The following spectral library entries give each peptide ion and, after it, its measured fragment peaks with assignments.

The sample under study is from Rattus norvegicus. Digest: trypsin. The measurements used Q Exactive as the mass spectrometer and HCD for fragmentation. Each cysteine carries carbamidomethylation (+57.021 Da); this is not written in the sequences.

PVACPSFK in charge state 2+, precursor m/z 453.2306
[
143.118 <4.8> [int(VA-CO)];
145.097 <3.2>;
147.113 <25.1> [y1];
155.082 <4.3>;
157.097 <2.9> [int(PS-CO)];
158.092 <3.2>;
159.092 <6.2>;
167.080 <3.4> [int(PS-H2O)];
169.098 <2.7>;
169.117 <3.3>;
169.133 <100.0> [a2];
171.113 <3.4> [int(VA)];
173.128 <10.3>;
175.119 <20.1>;
183.113 <4.2>;
183.149 <9.8>;
185.093 <7.2> [int(PS)];
187.144 <4.6>;
197.128 <21.8> [b2];
200.139 <9.2>;
201.124 <5.7>;
211.144 <4.0>;
212.103 <10.5>;
213.125 <3.2>;
223.155 <3.7>;
232.075 <9.3> [int(AC)];
251.149 <3.5>;
262.139 <5.9>;
268.165 <5.7> [b3];
276.169 <3.1> [y2-H2O];
286.150 <3.8>;
288.203 <2.7>;
294.181 <13.0> [y2];
297.192 <3.8>;
303.177 <7.1>;
314.149 <8.3>;
327.112 <3.0> [int(CPS-H2O)];
331.143 <3.3> [int(VAC)];
337.188 <2.7>;
345.121 <3.7> [int(CPS)];
381.214 <6.1> [y3];
395.716 <3.0>;
398.152 <3.0>;
400.199 <3.8> [a4];
416.260 <3.3>;
428.194 <7.4> [b4];
460.258 <5.5> [y4-H2O];
478.266 <55.3> [y4];
487.297 <4.9>;
492.257 <5.6>;
493.260 <7.8>;
545.217 <2.9>;
579.287 <10.2>;
580.288 <18.3>;
621.260 <3.6>;
628.305 <3.2>;
638.291 <10.0> [y5];
639.302 <3.4>;
678.309 <4.9>;
693.372 <7.0>;
709.333 <52.1> [y6];
790.402 <2.9>;
791.391 <3.8>;
808.404 <31.6> [y7]
]
Assignment confidence: 99%

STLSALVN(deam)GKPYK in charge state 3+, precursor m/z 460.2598
[
143.082 <52.9>;
143.118 <25.4>;
147.113 <47.7> [y1];
155.082 <14.4>;
157.133 <33.3>;
159.093 <22.9>;
161.092 <43.2> [a2];
166.061 <15.4>;
169.134 <28.2>;
171.077 <15.9> [b2-H2O];
173.129 <34.5>;
175.119 <100.0>;
183.114 <31.5>;
185.129 <19.7>;
185.166 <30.2>;
186.124 <15.7>;
187.145 <55.7>;
189.087 <38.9> [b2];
197.130 <16.5>;
197.166 <24.3>;
201.124 <26.2>;
212.393 <16.5>;
215.140 <21.4>;
233.128 <13.7>;
235.119 <74.9>;
240.134 <17.8>;
244.167 <24.0>;
247.112 <45.6>;
254.149 <43.0> [int(LSA-H2O)];
260.198 <14.6>;
261.125 <12.8>;
267.110 <18.8>;
271.177 <20.4>;
272.160 <41.1> [int(LSA)];
284.161 <20.9> [b3-H2O];
288.203 <40.5>;
300.790 <15.6>;
364.162 <16.9>;
401.285 <24.2>;
407.229 <68.8> [y3];
472.245 <13.3>;
474.284 <16.0>;
502.334 <49.1>;
521.281 <37.4>;
545.340 <68.5>;
546.356 <44.8>;
569.805 <23.1>;
592.344 <28.6> [y5];
603.326 <41.0>;
608.307 <14.5>;
635.302 <45.9>;
636.304 <47.1>;
645.361 <22.8>;
647.356 <25.1>;
662.362 <63.6>;
679.350 <15.8>;
704.338 <23.0>;
707.373 <67.5> [y6];
775.446 <42.4>;
806.440 <67.3> [y7];
904.496 <55.8>;
919.511 <20.3>;
1041.548 <17.3>;
1077.585 <13.7> [y10]
]
Assignment confidence: 99%

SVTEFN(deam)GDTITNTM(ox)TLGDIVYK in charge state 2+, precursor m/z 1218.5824
[
147.113 <22.1> [y1];
159.113 <40.2> [a2];
187.108 <41.2> [b2];
203.103 <14.9> [int(TE-CO)];
213.088 <16.5> [int(TE-H2O)];
231.097 <57.8> [int(TE)];
270.144 <28.3> [b3-H2O];
288.155 <24.0> [b3];
300.787 <11.2>;
310.176 <87.3> [y2];
378.166 <23.6> [int(TEF)];
399.187 <55.2> [b4-H2O];
409.245 <55.3> [y3];
417.197 <37.4> [b4];
435.148 <17.7> [int(FN(deam)GD)];
493.194 <25.2> [int(TEFN(deam))];
522.328 <38.5> [y4];
536.272 <12.1> [a5];
546.257 <18.2> [b5-H2O];
564.272 <18.1> [b5];
637.357 <15.1> [y5];
647.231 <11.8>;
661.284 <12.0> [b6-H2O];
694.375 <80.2> [y6];
695.388 <19.2>;
807.460 <30.1> [y7];
833.330 <13.3> [b8-H2O];
851.345 <11.9> [b8];
861.368 <11.8>;
908.510 <38.0> [y8];
916.372 <15.2>;
933.393 <11.7>;
934.378 <19.9> [b9-H2O];
952.387 <14.4> [b9];
991.535 <16.1>;
1047.464 <12.3> [b10-H2O];
1055.550 <25.8> [y9];
1092.590 <15.4> [y10-CH4SO];
1156.587 <38.4> [y10];
1206.627 <13.0>;
1253.593 <10.6> [y11-NH3];
1270.639 <30.7> [y11];
1271.622 <27.6>;
1307.685 <39.2> [y12-CH4SO];
1309.665 <11.3>;
1354.642 <14.3> [y12-NH3];
1371.681 <100.0> [y12];
1420.739 <13.4>;
1484.766 <23.7> [y13];
1485.760 <29.3> [y13 13C];
1486.740 <11.5>;
1585.816 <27.7> [y14];
1586.788 <28.5>;
1693.838 <10.4>;
1694.846 <16.0>;
1700.833 <12.0> [y15];
1757.879 <30.5> [y16];
1758.855 <36.0>;
1759.821 <11.8>;
1808.875 <19.2>;
1809.907 <11.5>;
1872.899 <44.2> [y17];
2019.967 <21.0> [y18];
2020.935 <14.7>
]
Assignment confidence: 85%

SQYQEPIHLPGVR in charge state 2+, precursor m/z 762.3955
[
147.113 <30.8>;
155.082 <6.5>;
167.082 <8.8>;
175.119 <17.6> [y1];
181.062 <7.4>;
183.113 <6.6>;
185.166 <9.0>;
186.125 <12.1>;
199.072 <10.1> [b2-NH3];
199.180 <28.5>;
201.124 <10.0>;
212.103 <22.4>;
215.140 <7.1>;
216.098 <54.5> [b2];
227.176 <74.2>;
240.135 <7.2>;
243.134 <27.8>;
244.093 <27.5>;
254.151 <11.3> [int(PGV)];
258.111 <7.1>;
258.144 <7.6>;
262.088 <6.5>;
272.162 <7.0>;
276.172 <11.6>;
280.166 <9.2>;
292.131 <11.8>;
294.181 <100.0>;
300.811 <8.8>;
317.219 <10.8>;
322.142 <10.2>;
340.259 <29.8>;
356.220 <13.6>;
357.179 <8.1>;
375.171 <8.2>;
379.163 <7.9> [b3];
390.201 <20.6>;
396.190 <7.2>;
405.213 <33.3>;
416.289 <10.2>;
423.225 <53.1>;
428.261 <34.2> [y4];
435.737 <6.9>;
441.311 <14.2>;
469.301 <61.3>;
475.298 <6.8>;
503.287 <24.7>;
536.307 <67.5>;
541.348 <10.1> [y5];
588.379 <9.0>;
616.377 <13.7>;
654.859 <8.5> [y11(2+)];
659.365 <7.1>;
678.410 <12.3> [y6];
760.421 <16.8>;
789.386 <12.0>;
857.453 <7.3>;
871.477 <7.5>;
888.539 <60.1> [y8];
983.463 <7.6> [b8];
1017.583 <17.1> [y9];
1074.580 <18.9>;
1145.630 <25.1> [y10];
1308.716 <7.2> [y11];
1316.718 <7.9>
]
Assignment confidence: 90%

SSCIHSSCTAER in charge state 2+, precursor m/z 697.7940
[
175.119 <28.3> [y1];
193.695 <7.3>;
212.887 <13.2>;
226.082 <9.6>;
234.049 <7.8>;
244.093 <12.4>;
246.126 <10.8>;
282.617 <8.3>;
300.788 <13.1>;
317.090 <26.6> [b3-H2O];
335.101 <33.8> [b3];
474.205 <13.1> [y8(2+)];
557.245 <11.0> [a5];
585.244 <13.4> [b5];
636.274 <11.2> [y5];
723.304 <23.0> [y6];
810.339 <100.0> [y7];
842.593 <8.7>;
947.401 <81.9> [y8];
1060.472 <13.0> [y9];
1243.060 <8.2>
]
Assignment confidence: 99%